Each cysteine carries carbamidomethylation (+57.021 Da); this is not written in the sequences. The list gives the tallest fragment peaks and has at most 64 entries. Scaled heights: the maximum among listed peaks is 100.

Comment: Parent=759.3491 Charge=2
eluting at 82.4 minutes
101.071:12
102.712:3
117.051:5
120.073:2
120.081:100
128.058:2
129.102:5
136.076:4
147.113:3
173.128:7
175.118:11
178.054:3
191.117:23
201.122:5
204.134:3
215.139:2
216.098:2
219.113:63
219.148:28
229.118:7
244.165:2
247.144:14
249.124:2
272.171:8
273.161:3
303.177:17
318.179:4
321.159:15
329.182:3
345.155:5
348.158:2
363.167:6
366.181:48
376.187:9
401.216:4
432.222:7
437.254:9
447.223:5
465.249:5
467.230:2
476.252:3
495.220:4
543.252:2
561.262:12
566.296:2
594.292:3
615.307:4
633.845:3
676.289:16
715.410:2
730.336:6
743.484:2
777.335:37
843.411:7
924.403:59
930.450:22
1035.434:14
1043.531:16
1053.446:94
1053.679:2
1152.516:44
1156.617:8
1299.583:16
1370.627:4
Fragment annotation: 175.118 = y1 +R | 303.177 = y3 +GA | 432.222 = y4 +E | 561.262 = y5 +E | 676.289 = y6 +D | 777.335 = y7 +T | 924.403 = y8 +F | 1053.446 = y9 +E | 1152.516 = y10 +V | 1299.583 = y11 +F | 1370.627 = y12 +A | 219.113 = b2 +FA | 366.181 = b3 +F | 465.249 = b4 +V | 594.292 = b5 +E | 543.252 = y5-H2O | 1035.434 = y9-H2O | 191.117 = a2 | 437.254 = a4 | 566.296 = a5 | 201.122 = int VE-CO | 219.148 = int FV-CO | 229.118 = int VE | 247.144 = int FV | 249.124 = int FT | 318.179 = int AFV | 376.187 = int FVE | 447.223 = int AFVE | 120.081 = imm F
Proposed peptide: FAFVEFTDEEGAR
Certainty: very strong
Modified residues: none
Molecular formula: C69H96N16O23
Theoretical neutral mass: 1516.6834 Da
Matched intensity: 78%
Precursor neutral mass: 1516.684 Da
Order taken from the database: G11-A12
Likely interfering peptide: FSQLLSLDVDEPR, charge 2, m/z 759.89; its peaks: 272.171 = y2 | 363.167 = b3 | 401.216 = y3 | 476.252 = b4 | 615.307 = y5 | 730.336 = y6 | 930.450 = y8 | 1043.531 = y9 | 1156.617 = y10

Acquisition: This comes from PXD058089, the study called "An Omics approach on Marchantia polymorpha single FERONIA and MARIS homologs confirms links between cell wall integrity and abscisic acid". Taxon: Marchantia polymorpha. The enzyme used for digestion was trypsin. Recorded with HCD fragmentation (instrument: Q Exactive Plus).